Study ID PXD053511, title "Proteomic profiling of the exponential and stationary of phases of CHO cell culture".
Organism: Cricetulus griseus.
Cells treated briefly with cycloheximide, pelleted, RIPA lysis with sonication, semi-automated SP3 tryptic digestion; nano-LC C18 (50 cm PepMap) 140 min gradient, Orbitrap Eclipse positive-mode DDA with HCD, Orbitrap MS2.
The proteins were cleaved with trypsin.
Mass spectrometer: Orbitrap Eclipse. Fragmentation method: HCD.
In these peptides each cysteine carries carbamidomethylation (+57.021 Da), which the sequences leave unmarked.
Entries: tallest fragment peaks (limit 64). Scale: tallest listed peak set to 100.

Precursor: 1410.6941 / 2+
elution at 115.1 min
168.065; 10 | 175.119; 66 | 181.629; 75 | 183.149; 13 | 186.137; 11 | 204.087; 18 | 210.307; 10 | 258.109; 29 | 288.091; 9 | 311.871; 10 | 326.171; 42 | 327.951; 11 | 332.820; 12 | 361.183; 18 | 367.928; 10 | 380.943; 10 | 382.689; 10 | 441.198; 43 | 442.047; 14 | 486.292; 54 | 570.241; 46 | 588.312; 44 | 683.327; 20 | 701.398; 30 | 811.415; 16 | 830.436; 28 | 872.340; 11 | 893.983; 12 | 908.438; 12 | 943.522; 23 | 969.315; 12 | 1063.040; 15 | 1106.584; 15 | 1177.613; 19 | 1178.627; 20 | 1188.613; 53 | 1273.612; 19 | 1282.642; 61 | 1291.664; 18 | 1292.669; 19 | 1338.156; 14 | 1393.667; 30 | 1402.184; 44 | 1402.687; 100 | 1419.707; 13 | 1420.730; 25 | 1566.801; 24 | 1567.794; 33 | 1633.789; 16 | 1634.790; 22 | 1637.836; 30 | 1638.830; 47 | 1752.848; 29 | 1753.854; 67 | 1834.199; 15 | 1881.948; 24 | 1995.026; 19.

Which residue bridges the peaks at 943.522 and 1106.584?
Difference 163.062, in line with tyrosine (Y) (residue mass 163.063).

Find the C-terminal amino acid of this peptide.
Arginine, R.

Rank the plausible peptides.
* EQPLDDELKDAFQNAYLELGGLGER	0.99

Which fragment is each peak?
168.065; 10 ? | 175.119; 66 y1 | 181.629; 75 ? | 183.149; 13 ? | 186.137; 11 ? | 204.087; 18 ? | 210.307; 10 ? | 258.109; 29 b2 | 288.091; 9 ? | 311.871; 10 ? | 326.171; 42 int(PLD) | 327.951; 11 ? | 332.820; 12 ? | 361.183; 18 y3 | 367.928; 10 ? | 380.943; 10 ? | 382.689; 10 ? | 441.198; 43 int(PLDD) | 442.047; 14 ? | 486.292; 54 ? | 570.241; 46 int(PLDDE) | 588.312; 44 y6 | 683.327; 20 int(PLDDEL) | 701.398; 30 y7 | 811.415; 16 ? | 830.436; 28 y8 | 872.340; 11 ? | 893.983; 12 ? | 908.438; 12 ? | 943.522; 23 y9 | 969.315; 12 ? | 1063.040; 15 ? | 1106.584; 15 y10 | 1177.613; 19 y11 | 1178.627; 20 ? | 1188.613; 53 ? | 1273.612; 19 y23-NH3²⁺ | 1282.642; 61 ? | 1291.664; 18 y12 | 1292.669; 19 y12 13C | 1338.156; 14 ? | 1393.667; 30 ? | 1402.184; 44 precursor-NH3²⁺ | 1402.687; 100 y13-NH3 | 1419.707; 13 y13 | 1420.730; 25 ? | 1566.801; 24 y14 | 1567.794; 33 y14 13C | 1633.789; 16 ? | 1634.790; 22 ? | 1637.836; 30 y15 | 1638.830; 47 y15 13C | 1752.848; 29 y16 | 1753.854; 67 ? | 1834.199; 15 ? | 1881.948; 24 ? | 1995.026; 19 ?.

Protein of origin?
Sodium/potassium-transporting ATPase subunit alpha (H671_1g1941, A0A061IKK9), residues 547 to 571; the same sequence is also encoded elsewhere (other genes: 2).

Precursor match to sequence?
Theory gives m/z 1410.6880; the error is then +4.4 ppm.